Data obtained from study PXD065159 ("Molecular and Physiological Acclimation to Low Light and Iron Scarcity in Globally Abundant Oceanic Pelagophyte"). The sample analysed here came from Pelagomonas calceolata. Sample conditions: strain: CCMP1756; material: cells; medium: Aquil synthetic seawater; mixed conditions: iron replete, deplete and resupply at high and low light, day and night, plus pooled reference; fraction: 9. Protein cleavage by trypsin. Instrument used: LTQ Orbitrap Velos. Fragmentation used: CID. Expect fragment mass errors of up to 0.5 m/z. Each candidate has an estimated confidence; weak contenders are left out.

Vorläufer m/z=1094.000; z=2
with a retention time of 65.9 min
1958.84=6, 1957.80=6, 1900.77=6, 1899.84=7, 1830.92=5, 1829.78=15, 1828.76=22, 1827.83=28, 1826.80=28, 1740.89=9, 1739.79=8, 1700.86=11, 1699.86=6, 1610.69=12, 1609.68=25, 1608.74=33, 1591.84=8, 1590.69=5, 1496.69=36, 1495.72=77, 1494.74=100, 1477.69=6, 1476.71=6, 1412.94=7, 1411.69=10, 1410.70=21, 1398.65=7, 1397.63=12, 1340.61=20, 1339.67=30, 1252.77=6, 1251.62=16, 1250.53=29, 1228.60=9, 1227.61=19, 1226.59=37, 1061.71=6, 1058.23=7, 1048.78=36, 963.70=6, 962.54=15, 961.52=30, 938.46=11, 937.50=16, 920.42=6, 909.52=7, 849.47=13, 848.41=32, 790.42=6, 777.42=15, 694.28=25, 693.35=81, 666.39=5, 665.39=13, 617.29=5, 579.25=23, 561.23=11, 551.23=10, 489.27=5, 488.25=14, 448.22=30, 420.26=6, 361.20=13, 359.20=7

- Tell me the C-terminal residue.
  Arginine, written R.

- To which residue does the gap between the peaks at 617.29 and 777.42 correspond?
  That is a gap of 160.13, so it matches cysteine (C) with carbamidomethylation (residue mass 160.03).

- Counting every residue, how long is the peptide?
  The peptide has 16 residues.

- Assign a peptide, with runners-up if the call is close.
  (tmt)-MSMNPFC(cam)EIAC(cam)EEAIR, 99%

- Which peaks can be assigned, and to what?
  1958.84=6 ?, 1957.80=6 ?, 1900.77=6 b14 isotope, 1899.84=7 b14, 1830.92=5 ?, 1829.78=15 ?, 1828.76=22 ?, 1827.83=28 y15 isotope, 1826.80=28 y15, 1740.89=9 y14 isotope, 1739.79=8 y14, 1700.86=11 ?, 1699.86=6 b12, 1610.69=12 ?, 1609.68=25 y13 isotope, 1608.74=33 y13, 1591.84=8 ?, 1590.69=5 y13-H2O, 1496.69=36 ?, 1495.72=77 y12 isotope, 1494.74=100 y12, 1477.69=6 ?, 1476.71=6 y12-H2O, 1412.94=7 ?, 1411.69=10 b10 isotope, 1410.70=21 b10, 1398.65=7 y11 isotope, 1397.63=12 y11, 1340.61=20 b9 isotope, 1339.67=30 b9, 1252.77=6 ?, 1251.62=16 y10 isotope, 1250.53=29 y10, 1228.60=9 ?, 1227.61=19 b8 isotope, 1226.59=37 b8, 1061.71=6 ?, 1058.23=7 ?, 1048.78=36 ?, 963.70=6 ?, 962.54=15 y8 isotope, 961.52=30 y8, 938.46=11 b6 isotope, 937.50=16 b6, 920.42=6 b6-NH3, 909.52=7 a6, 849.47=13 y7 isotope, 848.41=32 y7, 790.42=6 b5, 777.42=15 y6, 694.28=25 b4 isotope, 693.35=81 b4, 666.39=5 ?, 665.39=13 a4, 617.29=5 y5, 579.25=23 b3, 561.23=11 b3-H2O, 551.23=10 a3, 489.27=5 y4 isotope, 488.25=14 y4, 448.22=30 b2, 420.26=6 a2, 361.20=13 b1, 359.20=7 y3

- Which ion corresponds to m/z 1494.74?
  m/z 1494.74 is assigned as y12, that is, the last 12 residues (PFCEIACEEAIR), charge 1+.

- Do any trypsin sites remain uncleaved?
  No missed sites.

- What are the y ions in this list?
  y3, y4, y5, y6, y7, y8, y10, y11, y12, y13, y14 and y15.

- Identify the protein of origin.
  Electron transfer flavoprotein subunit beta (PECAL_6P07010, A0A8J2SZK6), residues 36 to 51.